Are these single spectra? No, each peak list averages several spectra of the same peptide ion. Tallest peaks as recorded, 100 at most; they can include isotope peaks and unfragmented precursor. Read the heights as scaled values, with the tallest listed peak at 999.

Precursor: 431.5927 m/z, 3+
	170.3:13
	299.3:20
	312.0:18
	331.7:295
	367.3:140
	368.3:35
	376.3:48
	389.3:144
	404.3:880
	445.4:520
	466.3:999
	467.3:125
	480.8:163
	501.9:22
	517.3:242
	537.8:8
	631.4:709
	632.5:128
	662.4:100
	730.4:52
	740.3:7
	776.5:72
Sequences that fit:
  (+229.16)-HVPVNIAGTR, probability 99%
Formula: C54[13C]4H98N17[15N]O15
Calculated mass: 1291.7564 Da
Explained intensity: 94%
Bonds covered: 7 of 9
Identified fragments:
404.3	y4
517.3	y5
631.4	y6
730.4	y7
367.3	b1
466.3	b2
662.4	b4
331.7	b4 2+
776.5	b5
445.4	b6 2+
480.8	b7 2+
368.3	b1 M+1
467.3	b2 M+1
632.5	y6 M+1

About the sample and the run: The sample under study is from Zea mays. The experiment used CID for fragmentation. Low-resolution MS/MS; allow 0.5 m/z on fragment masses.